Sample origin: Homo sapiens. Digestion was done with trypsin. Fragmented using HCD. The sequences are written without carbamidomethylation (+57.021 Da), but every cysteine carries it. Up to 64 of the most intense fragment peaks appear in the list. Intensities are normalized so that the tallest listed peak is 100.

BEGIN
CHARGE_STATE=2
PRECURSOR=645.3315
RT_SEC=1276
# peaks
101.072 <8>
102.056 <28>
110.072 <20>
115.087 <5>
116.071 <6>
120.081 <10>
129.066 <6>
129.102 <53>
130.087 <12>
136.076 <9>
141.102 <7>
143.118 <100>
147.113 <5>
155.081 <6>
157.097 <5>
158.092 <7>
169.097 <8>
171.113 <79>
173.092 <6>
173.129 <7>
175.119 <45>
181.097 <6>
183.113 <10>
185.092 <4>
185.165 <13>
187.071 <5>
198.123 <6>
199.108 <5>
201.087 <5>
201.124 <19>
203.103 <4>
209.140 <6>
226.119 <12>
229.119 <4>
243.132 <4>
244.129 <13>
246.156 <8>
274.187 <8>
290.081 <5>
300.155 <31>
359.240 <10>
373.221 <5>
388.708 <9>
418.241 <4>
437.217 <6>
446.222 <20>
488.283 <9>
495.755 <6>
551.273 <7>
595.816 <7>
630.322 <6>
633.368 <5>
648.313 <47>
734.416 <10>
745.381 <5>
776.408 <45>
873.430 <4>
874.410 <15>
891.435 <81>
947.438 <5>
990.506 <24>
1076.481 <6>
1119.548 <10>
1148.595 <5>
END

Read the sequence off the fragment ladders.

Charge 2+ and m/z 645.3315 put the neutral mass of the precursor at 1288.648 Da.

For the y series, read from the C-terminus and start from water plus a proton (19.018):
y1 175.119: +156.101 = R
y2 246.156: +71.037 = A
y3 359.240: +113.084 = L/I
y4 488.283: +129.043 = E
y5 648.313: +160.030 = C(+57.02)
y6 776.408: +128.095 = K
y7 891.435: +115.027 = a mass that would fit D
y8 990.506: +99.071 = V
y9 1119.548: +129.042 = E
From the last y ion up to MH+: 170.11 = possibly A + V, or G + L/I

For the b series, read from the N-terminus and start from a proton (1.007):
b2 171.113: +170.106 = possibly A + V, or G + L/I
b3 300.155: +129.042 = E

These steps get as far as [170.106]EV[115.027]KCELAR, leaving the gaps open. L is written for L/I.

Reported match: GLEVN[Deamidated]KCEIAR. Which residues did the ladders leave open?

170.106 Da is GL, whose residues add up to 170.106.
115.027 Da is N[Deamidated], whose residues add up to 115.027.
Peptide mass: 1288.645 Da (calculated).

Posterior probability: 0.99
What each peak is: a(2) 143.118, y(7) 891.435, b(2) 171.113, y(5) 648.313, y(6) 776.408, y(1) 175.119, b(3) 300.155, Imm-E 102.056, y(8) 990.506, y(7)++ 446.222, int(EV-CO) 201.124, y(7)-NH3 874.410, int(N[Deamidated]K) 244.129, y(9) 1119.548, y(3) 359.240, y(4) 488.283, y(6)++ 388.708, y(2) 246.156, y(9)-H2O++ 551.273, y(1)-NH3 158.092, y(8)++ 495.755, y(7)-H2O++ 437.217, int(CE) 290.081, y(7)-H2O 873.430, int(EV) 229.119, int(LE) 243.132